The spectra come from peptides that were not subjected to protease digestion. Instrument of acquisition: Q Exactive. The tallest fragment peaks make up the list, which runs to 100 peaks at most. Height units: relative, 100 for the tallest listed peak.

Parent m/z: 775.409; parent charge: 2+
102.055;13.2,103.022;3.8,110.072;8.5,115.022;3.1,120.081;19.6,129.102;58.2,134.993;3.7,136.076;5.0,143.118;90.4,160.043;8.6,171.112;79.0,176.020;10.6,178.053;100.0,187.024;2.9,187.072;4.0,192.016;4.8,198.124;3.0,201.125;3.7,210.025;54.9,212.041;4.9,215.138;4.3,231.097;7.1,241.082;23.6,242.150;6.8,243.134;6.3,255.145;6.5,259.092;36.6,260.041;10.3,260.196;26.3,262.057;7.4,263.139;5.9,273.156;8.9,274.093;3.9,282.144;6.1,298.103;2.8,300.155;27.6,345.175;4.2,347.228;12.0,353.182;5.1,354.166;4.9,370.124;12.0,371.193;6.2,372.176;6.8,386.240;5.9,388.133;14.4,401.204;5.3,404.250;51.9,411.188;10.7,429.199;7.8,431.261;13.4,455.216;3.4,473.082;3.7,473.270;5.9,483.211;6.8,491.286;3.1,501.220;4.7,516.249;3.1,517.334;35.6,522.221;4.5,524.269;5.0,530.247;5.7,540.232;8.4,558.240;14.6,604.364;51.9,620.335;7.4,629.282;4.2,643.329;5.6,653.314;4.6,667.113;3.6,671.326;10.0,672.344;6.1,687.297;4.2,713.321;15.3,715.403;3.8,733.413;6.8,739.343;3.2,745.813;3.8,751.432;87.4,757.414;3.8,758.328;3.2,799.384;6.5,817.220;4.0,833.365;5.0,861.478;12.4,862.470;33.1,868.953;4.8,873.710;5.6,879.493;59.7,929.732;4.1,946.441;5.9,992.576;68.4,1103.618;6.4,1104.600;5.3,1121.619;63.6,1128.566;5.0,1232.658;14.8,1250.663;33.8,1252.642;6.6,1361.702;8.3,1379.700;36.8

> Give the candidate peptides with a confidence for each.
* GLEEELQFSLGSKI, probability 99%

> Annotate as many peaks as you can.
260.196 [y2], 347.228 [y3], 404.250 [y4], 517.334 [y5], 604.364 [y6], 751.432 [y7], 879.493 [y8], 992.576 [y9], 1121.619 [y10], 1250.663 [y11], 1379.700 [y12], 171.112 [b2], 300.155 [b3], 429.199 [b4], 558.240 [b5], 671.326 [b6], 799.384 [b7], 946.441 [b8], 386.240 [y4-H2O], 861.478 [y8-H2O], 862.470 [y8-NH3], 1103.618 [y10-H2O], 1104.600 [y10-NH3], 1232.658 [y11-H2O], 1361.702 [y12-H2O], 282.144 [b3-H2O], 411.188 [b4-H2O], 540.232 [b5-H2O], 653.314 [b6-H2O], 1128.566 [b10-H2O], 143.118 [a2], 401.204 [a4], 530.247 [a5], 643.329 [a6], 201.125 [int SL], 215.138 [int LE-CO], 231.097 [int EE-CO], 241.082 [int EE-H2O], 242.150 [int LQ], 243.134 [int LE], 255.145 [int GSK-H2O], 259.092 [int EE], 273.156 [int GSK], 345.175 [int SLGS], 353.182 [int ELQ-H2O], 354.166 [int LEE-H2O], 370.124 [int EEE-H2O], 371.193 [int ELQ], 372.176 [int LEE], 388.133 [int EEE], 501.220 [int LEEE], 102.055 [E immonium], 120.081 [F immonium]

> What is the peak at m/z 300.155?
Assignment for m/z 300.155: b3, i.e. the first 3 residues (GLE), charge 1+.

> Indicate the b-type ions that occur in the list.
b2, b3, b4, b5, b6, b7 and b8.

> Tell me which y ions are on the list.
y2, y3, y4, y5, y6, y7, y8, y9, y10, y11 and y12.

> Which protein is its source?
Complement C4-A (C4A, P0C0L4), residues 1353 to 1366 (not unique: other genes encoding it, 1).